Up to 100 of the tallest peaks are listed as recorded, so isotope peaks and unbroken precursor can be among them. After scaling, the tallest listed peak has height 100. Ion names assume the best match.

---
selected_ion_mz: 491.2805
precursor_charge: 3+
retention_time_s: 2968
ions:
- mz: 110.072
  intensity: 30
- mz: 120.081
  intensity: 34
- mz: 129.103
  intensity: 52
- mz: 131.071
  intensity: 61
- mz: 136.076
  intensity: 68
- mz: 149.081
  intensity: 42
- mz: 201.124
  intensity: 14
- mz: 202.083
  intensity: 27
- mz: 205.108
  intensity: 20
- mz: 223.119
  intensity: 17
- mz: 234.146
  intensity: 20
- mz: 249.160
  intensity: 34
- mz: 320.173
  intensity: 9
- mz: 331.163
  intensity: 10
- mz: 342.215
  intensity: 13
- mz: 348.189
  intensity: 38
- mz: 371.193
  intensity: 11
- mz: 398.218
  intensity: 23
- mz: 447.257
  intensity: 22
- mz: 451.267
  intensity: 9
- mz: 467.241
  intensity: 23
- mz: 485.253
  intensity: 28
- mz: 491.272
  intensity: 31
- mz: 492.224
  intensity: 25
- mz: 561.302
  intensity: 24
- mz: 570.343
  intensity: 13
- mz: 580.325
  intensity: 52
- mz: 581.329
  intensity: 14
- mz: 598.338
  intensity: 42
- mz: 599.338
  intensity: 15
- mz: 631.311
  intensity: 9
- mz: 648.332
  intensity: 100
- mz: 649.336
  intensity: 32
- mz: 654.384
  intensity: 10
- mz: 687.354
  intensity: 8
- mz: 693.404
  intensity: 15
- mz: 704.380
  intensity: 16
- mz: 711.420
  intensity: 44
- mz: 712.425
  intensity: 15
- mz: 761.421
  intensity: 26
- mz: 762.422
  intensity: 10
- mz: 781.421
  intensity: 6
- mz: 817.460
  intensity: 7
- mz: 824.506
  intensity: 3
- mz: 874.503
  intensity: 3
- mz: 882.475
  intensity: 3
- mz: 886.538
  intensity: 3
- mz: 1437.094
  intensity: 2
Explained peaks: {"110.072": "immonium H", "120.081": "immonium F", "129.103": "y1-H2O+", "201.124": "SI internal", "202.083": "SN internal", "234.146": "y2+", "331.163": "y3-NH3+", "348.189": "y3+", "398.218": "b3+", "447.257": "y4+", "451.267": "LHSI internal", "467.241": "b4-H2O+", "485.253": "b4+", "561.302": "y5+", "570.343": "a5+", "580.325": "b5-H2O+", "581.329": "b5-H2O+ M+1", "598.338": "b5+", "599.338": "b5+ M+1", "631.311": "y6-NH3+", "648.332": "y6+", "649.336": "y6+ M+1", "693.404": "b6-H2O+", "711.420": "b6+", "712.425": "b6+ M+1", "761.421": "y7+", "762.422": "y7+ M+1", "824.506": "b7+", "874.503": "y8+"}
Proposed peptide: FLHSIIISNVNSK, high
Mods: none | Theoretical neutral mass: 1470.8195 Da | Share of listed intensity explained: 66% | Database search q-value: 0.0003 | Protein match: RNA-binding protein, putative (PF3D7_0929200, C0H570) | Measured neutral mass: 1470.820 Da | Order taken from the database: F1-H3, S12-K13

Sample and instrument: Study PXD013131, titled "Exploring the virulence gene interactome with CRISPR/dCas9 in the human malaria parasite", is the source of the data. Sample: Plasmodium falciparum 3D7. Formaldehyde cross-linked ring-stage parasites, nuclear chromatin sonicated, anti-HA immunoprecipitation of dCas9-3HA, on-bead trypsin/LysC digestion, C18 StageTip desalting; nanoLC-MS/MS data-dependent label-free on Q Exactive HF-X. The sample: strain: 3D7. The digesting enzyme was trypsin. Data were collected with HCD fragmentation on Q Exactive HF-X.